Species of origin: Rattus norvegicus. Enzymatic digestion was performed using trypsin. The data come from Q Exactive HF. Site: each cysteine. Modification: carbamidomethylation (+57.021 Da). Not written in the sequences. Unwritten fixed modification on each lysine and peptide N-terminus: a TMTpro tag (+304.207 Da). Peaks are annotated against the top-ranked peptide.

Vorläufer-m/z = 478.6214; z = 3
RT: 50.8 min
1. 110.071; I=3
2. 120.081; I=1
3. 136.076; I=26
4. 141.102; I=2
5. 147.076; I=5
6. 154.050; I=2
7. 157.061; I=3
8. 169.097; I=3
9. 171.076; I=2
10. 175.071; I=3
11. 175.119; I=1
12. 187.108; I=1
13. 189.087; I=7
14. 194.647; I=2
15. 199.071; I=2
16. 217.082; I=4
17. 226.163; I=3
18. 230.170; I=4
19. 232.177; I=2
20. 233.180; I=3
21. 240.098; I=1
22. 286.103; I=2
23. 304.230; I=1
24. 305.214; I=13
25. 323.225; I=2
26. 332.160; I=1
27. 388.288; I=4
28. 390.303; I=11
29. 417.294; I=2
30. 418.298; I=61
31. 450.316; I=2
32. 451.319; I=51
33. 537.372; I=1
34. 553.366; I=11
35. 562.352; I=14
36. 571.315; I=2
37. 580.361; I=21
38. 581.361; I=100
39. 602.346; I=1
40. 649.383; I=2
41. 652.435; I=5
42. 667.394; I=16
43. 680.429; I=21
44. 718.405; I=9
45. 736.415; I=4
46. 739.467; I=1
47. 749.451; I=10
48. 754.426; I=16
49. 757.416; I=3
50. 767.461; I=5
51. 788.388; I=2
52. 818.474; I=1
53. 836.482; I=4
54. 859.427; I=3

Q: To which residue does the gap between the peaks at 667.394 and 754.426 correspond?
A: The spacing of 87.032 matches serine (S), whose residue mass is 87.032.

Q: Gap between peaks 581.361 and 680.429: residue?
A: Peak-to-peak difference 99.068; matches valine (V), residue mass 99.068.

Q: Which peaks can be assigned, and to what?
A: 136.08 immonium Y, 147.08 internal-SS-CO, 157.06 internal-SS-H2O, 169.10 internal-VS-H2O, 175.07 internal-SS, 187.11 internal-VS, 189.09 internal-SE-CO, 199.07 internal-SE-H2O, 217.08 internal-SE, 226.16 y1++, 305.21 tag ion, 390.30 a1, 418.30 b1, 451.32 y1, 553.37 a2, 562.35 y2-H2O, 580.36 y2, 581.36 b2, 649.38 y3-H2O, 652.44 a3, 667.39 y3, 680.43 b3, 736.42 y4-H2O, 739.47 a4, 749.45 b4-H2O, 754.43 y4, 767.46 b4, 836.48 b5-H2O

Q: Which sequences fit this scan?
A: LYVSSEK 99%

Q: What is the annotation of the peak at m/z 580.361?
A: Identity of m/z 580.361: y2 - the last 2 residues (EK), charge 1+.

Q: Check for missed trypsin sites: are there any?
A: No missed cleavages.